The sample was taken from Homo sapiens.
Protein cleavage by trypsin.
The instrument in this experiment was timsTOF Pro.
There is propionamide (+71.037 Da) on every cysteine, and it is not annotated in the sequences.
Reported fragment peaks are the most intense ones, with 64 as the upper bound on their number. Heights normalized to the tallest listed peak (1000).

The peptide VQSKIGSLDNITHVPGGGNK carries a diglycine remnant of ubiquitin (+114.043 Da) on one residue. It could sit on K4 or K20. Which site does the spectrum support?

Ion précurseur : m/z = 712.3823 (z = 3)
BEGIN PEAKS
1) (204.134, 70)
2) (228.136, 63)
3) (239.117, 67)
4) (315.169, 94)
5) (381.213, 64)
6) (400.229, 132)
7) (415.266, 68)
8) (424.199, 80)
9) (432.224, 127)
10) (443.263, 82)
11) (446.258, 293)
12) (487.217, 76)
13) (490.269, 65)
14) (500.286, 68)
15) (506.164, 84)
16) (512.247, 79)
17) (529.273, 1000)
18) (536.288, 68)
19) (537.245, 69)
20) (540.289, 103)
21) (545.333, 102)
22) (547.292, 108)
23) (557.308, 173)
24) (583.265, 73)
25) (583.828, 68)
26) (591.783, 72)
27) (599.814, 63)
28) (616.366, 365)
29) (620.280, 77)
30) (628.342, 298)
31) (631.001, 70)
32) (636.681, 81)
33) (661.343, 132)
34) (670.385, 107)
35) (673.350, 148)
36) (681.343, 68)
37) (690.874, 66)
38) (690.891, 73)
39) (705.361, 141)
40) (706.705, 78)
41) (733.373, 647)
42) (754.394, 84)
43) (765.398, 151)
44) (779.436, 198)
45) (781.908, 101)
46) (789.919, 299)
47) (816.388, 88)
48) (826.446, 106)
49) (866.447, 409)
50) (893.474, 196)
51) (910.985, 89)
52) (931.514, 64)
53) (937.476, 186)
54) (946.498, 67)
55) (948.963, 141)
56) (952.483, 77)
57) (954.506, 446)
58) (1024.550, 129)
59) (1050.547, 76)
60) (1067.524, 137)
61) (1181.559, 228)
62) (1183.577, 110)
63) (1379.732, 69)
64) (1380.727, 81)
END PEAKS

Supporting ion data: y6 at 529.273, y15^2 at 733.373 and y9 at 866.447. Fit: K4, not K20. Localized to K4: VQSK(+114.04)IGSLDNITHVPGGGNK.

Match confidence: strong, 90%
Labelled peaks: b2 at 228.136; b3 at 315.169; y5 at 432.224; internal SK(+114.04)I at 443.263; y10^2 at 490.269; internal SK(+114.04)IG at 500.286; y6-NH3 at 512.247; y6 at 529.273; y11^2 at 547.292; b4 at 557.308; y7 at 628.342; y13^2 at 661.343; b5 at 670.385; precursor-NH3^3 at 706.705; y15^2 at 733.373; b13^2 at 754.394; y8 at 765.398; y16^2 at 789.919; y9 at 866.447; y17^2 at 910.985; y18^2 at 954.506; b9-H2O at 1024.550